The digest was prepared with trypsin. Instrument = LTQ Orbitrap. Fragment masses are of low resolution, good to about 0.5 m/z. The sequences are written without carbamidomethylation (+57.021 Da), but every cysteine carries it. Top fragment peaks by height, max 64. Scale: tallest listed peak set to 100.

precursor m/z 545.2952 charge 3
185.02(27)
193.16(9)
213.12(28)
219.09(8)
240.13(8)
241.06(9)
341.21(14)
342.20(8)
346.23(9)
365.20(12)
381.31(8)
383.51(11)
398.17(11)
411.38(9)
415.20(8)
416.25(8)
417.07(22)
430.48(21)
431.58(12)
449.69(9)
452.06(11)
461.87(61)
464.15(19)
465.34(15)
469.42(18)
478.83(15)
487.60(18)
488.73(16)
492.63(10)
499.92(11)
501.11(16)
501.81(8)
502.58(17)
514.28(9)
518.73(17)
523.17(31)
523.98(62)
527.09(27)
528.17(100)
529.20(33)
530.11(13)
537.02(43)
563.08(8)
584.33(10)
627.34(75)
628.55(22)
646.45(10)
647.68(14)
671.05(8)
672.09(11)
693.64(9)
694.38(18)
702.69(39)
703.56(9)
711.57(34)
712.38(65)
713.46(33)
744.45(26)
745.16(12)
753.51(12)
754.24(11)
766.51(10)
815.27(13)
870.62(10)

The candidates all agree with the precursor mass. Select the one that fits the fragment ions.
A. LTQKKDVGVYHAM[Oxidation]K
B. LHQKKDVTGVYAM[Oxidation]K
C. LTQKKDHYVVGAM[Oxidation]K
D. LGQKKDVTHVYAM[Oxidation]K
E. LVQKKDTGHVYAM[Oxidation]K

Result: E, LVQKKDTGHVYAM[Oxidation]K. The counts of b and y ions that match are 8 for A, 8 for B, 5 for C, 6 for D and 14 for E.

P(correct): 0.99
Fragment ions:
  213.12 b2
  341.21 b3
  365.20 y3
  411.38 y7 2+
  461.87 y8 2+
  528.17 y4
  529.20 y4 13C
  627.34 y5
  671.05 b12 2+
  694.38 b6-H2O
  711.57 y12 2+
  712.38 b6
  713.46 b6 13C
  744.45 b13 2+